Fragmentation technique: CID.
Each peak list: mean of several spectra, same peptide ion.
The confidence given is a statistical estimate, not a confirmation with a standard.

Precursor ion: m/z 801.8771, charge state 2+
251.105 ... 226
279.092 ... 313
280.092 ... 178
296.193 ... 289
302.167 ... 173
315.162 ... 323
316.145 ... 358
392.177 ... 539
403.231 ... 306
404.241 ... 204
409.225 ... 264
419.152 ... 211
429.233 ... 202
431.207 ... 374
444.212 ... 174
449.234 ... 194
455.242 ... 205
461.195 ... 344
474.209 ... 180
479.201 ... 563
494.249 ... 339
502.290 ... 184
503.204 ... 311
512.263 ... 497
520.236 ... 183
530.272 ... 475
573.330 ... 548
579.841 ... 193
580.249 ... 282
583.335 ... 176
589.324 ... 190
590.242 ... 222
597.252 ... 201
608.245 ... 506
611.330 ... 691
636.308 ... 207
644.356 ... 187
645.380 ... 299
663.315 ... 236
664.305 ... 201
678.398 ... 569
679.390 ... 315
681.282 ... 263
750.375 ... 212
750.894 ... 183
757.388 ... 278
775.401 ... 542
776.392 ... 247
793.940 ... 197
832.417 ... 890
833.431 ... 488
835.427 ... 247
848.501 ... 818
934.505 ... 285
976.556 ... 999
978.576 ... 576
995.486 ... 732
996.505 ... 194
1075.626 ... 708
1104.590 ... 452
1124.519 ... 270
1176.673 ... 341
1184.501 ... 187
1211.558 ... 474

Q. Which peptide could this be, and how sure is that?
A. DYLSEYGMAAVAQGK
Confidence: confident, 99%

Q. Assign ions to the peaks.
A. 403.231 is y4, 502.290 is y5, 573.330 is y6, 644.356 is y7, 775.401 is y8, 832.417 is y9, 995.486 is y10, 1124.519 is y11, 1211.558 is y12, 279.092 is b2, 392.177 is b3, 479.201 is b4, 608.245 is b5, 315.162 is y3-NH3, 461.195 is b4-H2O, 590.242 is b5-H2O, 251.105 is a2, 580.249 is a5, 776.392 is y8 isotope, 833.431 is y9 isotope, 996.505 is y10 isotope

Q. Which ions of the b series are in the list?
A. b2, b3, b4 and b5.